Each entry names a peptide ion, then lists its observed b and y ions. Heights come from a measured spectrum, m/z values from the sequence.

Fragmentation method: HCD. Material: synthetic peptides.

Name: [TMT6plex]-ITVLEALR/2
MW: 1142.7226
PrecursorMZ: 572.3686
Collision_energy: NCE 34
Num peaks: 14
175.119 899 y1
288.203 30 y2
343.254 500 b1
359.240 799 y3
444.302 170 b2
488.283 70 y4
543.370 350 b3
601.367 160 y5
656.454 380 b4
700.435 170 y6
785.497 999 b5
801.483 939 y7
856.534 979 b6
969.618 370 b7

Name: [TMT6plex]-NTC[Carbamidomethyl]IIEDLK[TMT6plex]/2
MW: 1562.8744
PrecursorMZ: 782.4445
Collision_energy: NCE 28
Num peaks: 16
344.213 230 b1
376.276 260 y1
445.261 140 b2
489.360 999 y2
604.387 150 y3
605.291 140 b3
718.376 200 b4
733.429 170 y4
831.460 140 b5
846.513 160 y5
959.597 50 y6
960.502 80 b6
1075.529 370 b7
1119.628 50 y7
1188.613 50 b8
1220.676 60 y8

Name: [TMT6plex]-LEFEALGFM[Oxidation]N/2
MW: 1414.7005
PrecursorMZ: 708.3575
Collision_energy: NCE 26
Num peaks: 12
133.061 10 y1
280.096 310 y2
427.165 80 y3
472.297 30 b2
484.186 90 y4
597.270 60 y5
619.365 50 b3
748.408 200 b4
819.445 609 b5
932.529 869 b6
989.551 999 b7
1136.619 519 b8

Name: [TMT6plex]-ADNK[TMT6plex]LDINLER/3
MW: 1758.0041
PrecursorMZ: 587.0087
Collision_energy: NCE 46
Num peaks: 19
175.119 999 y1
301.207 160 b1
304.162 80 y2
416.234 500 b2
417.246 190 y3
444.271 280 b4(2+)
500.813 80 b5(2+)
530.277 140 b3
531.289 140 y4
558.327 839 b6(2+)
614.869 70 b7(2+)
615.374 60 y8(2+)
644.373 659 y5
671.890 110 b8(2+)
672.396 150 y9(2+)
729.909 10 y10(2+)
759.400 100 y6
872.484 70 y7
1115.646 30 b6

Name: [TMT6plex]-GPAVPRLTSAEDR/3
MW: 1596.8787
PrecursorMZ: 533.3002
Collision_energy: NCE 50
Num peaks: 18
175.119 999 y1
287.192 460 b1
289.132 10 y5(2+)
290.146 360 y2
384.244 120 b2
404.256 60 b6(2+)
419.188 30 y3
455.282 839 b3
490.226 50 y4
511.321 10 b8(2+)
522.775 30 y9(2+)
554.350 390 b4
554.837 30 b9(2+)
577.258 110 y5
607.828 10 y11(2+)
651.403 10 b5
678.305 120 y6
791.389 100 y7

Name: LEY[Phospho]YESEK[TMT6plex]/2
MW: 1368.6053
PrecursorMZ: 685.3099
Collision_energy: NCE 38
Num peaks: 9
243.134 759 b2
376.276 719 y1
486.164 699 b3
505.318 310 y2
592.350 999 y3
649.227 40 b4
721.393 609 y4
884.456 470 y5
1127.486 220 y6

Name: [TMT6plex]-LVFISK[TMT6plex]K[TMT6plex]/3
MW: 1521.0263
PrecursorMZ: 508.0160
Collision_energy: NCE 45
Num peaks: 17
343.254 999 b1
367.270 30 y2(2+)
376.276 509 y1
410.786 110 y3(2+)
442.323 699 b2
467.328 100 y4(2+)
540.863 220 y5(2+)
573.886 20 b6(2+)
589.391 549 b3
590.397 300 y6(2+)
702.475 170 b4
733.534 50 y2
789.507 70 b5
820.566 170 y3
933.650 80 y4
1080.718 70 y5
1179.786 30 y6

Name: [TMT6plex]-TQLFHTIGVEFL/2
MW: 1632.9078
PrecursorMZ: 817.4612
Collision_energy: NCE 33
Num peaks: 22
132.102 30 y1
279.170 80 y2
331.218 20 b1
408.213 20 y3
459.276 40 b2
479.271 619 b6(2+)
535.813 160 b7(2+)
564.324 999 b8(2+)
572.361 100 b3
613.858 350 b9(2+)
677.387 20 y6
678.380 819 b10(2+)
719.429 240 b4
751.914 180 b11(2+)
778.435 10 y7
856.488 160 b5
915.493 10 y8
957.536 90 b6
1070.620 50 b7
1127.641 40 b8
1226.709 30 b9
1355.752 20 b10

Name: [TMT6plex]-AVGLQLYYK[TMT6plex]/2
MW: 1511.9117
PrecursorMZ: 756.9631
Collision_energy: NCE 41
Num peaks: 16
301.207 999 b1
376.276 500 y1
400.276 430 b2
457.297 679 b3
539.339 460 y2
570.381 470 b4
698.440 739 b5
702.402 330 y3
811.524 280 b6
815.486 180 y4
943.545 80 y5
974.587 120 b7
1056.629 30 y6
1113.651 70 y7
1137.651 20 b8
1212.719 30 y8

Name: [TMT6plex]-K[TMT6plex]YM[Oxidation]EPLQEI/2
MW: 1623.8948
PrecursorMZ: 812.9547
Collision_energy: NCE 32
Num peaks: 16
132.102 100 y1
261.145 20 y2
389.203 100 y3
502.287 10 y4
513.788 380 b4(2+)
562.315 230 b5(2+)
587.428 80 b1
599.340 220 y5
618.857 559 b6(2+)
682.886 999 b7(2+)
728.383 20 y6
747.407 889 b8(2+)
750.491 60 b2
897.527 50 b3
1026.569 160 b4
1236.706 100 b6

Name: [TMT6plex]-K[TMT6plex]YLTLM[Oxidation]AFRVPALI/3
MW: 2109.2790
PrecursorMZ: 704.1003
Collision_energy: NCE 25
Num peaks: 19
132.102 416 y1
245.186 375 y2
294.218 125 b1(2+)
413.276 708 y4
432.291 916 b3(2+)
482.815 750 b4(2+)
512.344 208 y5
539.357 791 b5(2+)
612.875 625 b6(2+)
648.393 583 b7(2+)
668.445 250 y6
721.928 250 b8(2+)
799.978 375 b9(2+)
815.514 250 y7
849.513 999 b10(2+)
886.551 250 y8
933.557 666 b12(2+)
990.099 708 b13(2+)
1146.670 250 y10

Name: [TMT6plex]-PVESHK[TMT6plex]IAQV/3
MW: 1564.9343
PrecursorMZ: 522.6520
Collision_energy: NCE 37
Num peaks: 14
118.086 51 y1
246.145 103 y2
317.182 26 y3
390.216 871 b5(2+)
426.291 205 b2
462.795 51 y6(2+)
555.334 641 b3
568.845 999 b6(2+)
625.387 384 b7(2+)
642.366 718 b4
660.906 384 b8(2+)
724.935 77 b9(2+)
779.425 51 b5
787.524 103 y5

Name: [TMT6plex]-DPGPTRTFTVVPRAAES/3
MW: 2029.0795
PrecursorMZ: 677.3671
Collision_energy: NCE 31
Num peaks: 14
345.197 999 b1
427.240 80 b6(2+)
477.764 20 b7(2+)
499.271 30 b3
551.298 10 b8(2+)
601.822 20 b9(2+)
630.321 50 y6
651.356 40 b10(2+)
700.890 90 b11(2+)
729.389 20 y7
828.457 20 y8
843.452 579 y16(2+)
929.505 20 y9
1177.621 10 y11

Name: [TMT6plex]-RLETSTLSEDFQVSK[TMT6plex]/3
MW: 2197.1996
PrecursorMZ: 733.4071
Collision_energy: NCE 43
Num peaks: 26
193.639 40 b1(2+)
232.158 20 y2(2+)
314.703 100 b3(2+)
365.226 40 b4(2+)
376.276 410 y1
386.271 120 b1
408.742 100 b5(2+)
459.266 220 b6(2+)
463.308 999 y2
499.355 20 b2
515.808 110 b7(2+)
559.324 80 b8(2+)
562.376 390 y3
623.846 50 b9(2+)
628.398 70 b3
681.359 220 b10(2+)
690.435 90 y4
729.446 10 b4
816.478 30 b5
837.503 30 y5
917.525 80 b6
952.530 20 y6
1030.609 20 b7
1117.641 20 b8
1246.684 20 b9
1361.711 80 b10